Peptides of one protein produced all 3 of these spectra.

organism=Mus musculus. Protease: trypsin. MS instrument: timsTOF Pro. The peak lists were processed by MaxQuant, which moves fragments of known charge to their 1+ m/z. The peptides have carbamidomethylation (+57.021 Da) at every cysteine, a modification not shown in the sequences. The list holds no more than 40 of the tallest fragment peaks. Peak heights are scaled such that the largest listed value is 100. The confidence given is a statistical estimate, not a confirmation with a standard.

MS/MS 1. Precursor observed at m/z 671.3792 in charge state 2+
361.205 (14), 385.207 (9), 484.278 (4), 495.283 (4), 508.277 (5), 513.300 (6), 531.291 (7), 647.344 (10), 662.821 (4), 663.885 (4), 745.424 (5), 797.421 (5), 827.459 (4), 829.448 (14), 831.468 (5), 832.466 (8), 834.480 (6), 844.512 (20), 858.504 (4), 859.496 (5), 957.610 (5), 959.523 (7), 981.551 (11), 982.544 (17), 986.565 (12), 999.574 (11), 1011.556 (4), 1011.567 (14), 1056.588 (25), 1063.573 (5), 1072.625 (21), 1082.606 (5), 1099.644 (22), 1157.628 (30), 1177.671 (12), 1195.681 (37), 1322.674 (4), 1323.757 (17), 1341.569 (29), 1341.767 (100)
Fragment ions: 361.205 -> y2; 508.277 -> y3; 829.448 -> y6; 999.574 -> y8; 1056.588 -> y9; 1157.628 -> y10; 513.300 -> b6; 834.480 -> b9; 981.551 -> b10; 1195.681 -> b11; 982.544 -> y8-17; 495.283 -> b6-18; 1177.671 -> b11-18
Peptide: ALTGGIAHLFK[hydroxyisobutyryl]Q
Confidence: probable

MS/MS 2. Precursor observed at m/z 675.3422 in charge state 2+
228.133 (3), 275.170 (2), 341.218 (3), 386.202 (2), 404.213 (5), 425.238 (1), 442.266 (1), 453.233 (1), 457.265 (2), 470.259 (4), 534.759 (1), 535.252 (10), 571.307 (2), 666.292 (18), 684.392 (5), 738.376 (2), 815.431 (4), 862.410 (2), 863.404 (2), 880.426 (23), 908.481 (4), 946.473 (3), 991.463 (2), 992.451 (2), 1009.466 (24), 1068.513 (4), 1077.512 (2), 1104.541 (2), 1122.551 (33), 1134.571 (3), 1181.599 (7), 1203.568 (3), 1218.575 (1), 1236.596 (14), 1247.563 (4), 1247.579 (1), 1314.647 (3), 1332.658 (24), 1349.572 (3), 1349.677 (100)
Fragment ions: 275.170 -> y2; 404.213 -> y3; 535.252 -> y4; 666.292 -> y5; 880.426 -> y6; 1009.466 -> y7; 1122.551 -> y8; 1236.596 -> y9; 228.133 -> b2; 341.218 -> b3; 470.259 -> b4; 684.392 -> b5; 815.431 -> b6; 946.473 -> b7; 1203.568 -> b9; 386.202 -> y3-18; 862.410 -> y6-18; 863.404 -> y6-17; 991.463 -> y7-18; 1104.541 -> y8-18; 1218.575 -> y9-18; 453.233 -> b4-17; 442.266 -> a4; 1349.677 -> p; 457.265 -> int LEK[hydroxyisobutyryl]; 571.307 -> int NLEK[hydroxyisobutyryl]
Peptide: LNLEK[hydroxyisobutyryl]MMEQK
Confidence: probable

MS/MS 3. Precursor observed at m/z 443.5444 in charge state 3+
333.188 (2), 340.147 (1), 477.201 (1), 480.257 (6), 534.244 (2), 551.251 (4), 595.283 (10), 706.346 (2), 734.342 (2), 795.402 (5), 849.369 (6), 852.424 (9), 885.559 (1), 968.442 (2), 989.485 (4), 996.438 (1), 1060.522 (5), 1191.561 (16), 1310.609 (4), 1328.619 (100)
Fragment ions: 333.188 -> y3; 480.257 -> y4; 595.283 -> y5; 795.402 -> y6; 852.424 -> y7; 989.485 -> y8; 1060.522 -> y9; 1191.561 -> y10; 340.147 -> b3; 477.201 -> b4; 734.342 -> b6; 849.369 -> b7; 996.438 -> b8; 534.244 -> b9(2+); 706.346 -> a6; 968.442 -> a8; 1328.619 -> p
Peptide: HMAHGK[Lactyl]DFASR
Confidence: probable

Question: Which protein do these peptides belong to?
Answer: Dihydrolipoyl dehydrogenase, mitochondrial (Dld, O08749).

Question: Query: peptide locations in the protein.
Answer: HMAHGKDFASR (99-109), LNLEKMMEQK (118-127), ALTGGIAHLFKQ (133-144).

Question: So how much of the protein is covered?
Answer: Coverage 6% (33/509 residues).